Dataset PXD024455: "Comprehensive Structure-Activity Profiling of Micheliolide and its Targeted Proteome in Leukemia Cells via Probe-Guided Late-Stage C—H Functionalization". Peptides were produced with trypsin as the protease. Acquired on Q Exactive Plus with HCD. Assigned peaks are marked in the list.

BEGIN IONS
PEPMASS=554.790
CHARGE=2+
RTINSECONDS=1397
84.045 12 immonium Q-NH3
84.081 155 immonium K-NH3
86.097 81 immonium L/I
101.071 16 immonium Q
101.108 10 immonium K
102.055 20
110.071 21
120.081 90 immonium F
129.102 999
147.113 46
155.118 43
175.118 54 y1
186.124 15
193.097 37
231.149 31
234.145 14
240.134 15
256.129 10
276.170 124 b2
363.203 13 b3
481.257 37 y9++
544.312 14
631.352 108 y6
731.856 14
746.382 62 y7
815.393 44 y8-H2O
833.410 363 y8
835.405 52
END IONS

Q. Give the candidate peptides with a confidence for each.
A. {"FKSDSGLAQR": 0.99}

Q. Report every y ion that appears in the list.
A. y1, y6, y7, y8 and y9.

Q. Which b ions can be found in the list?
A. b2 and b3.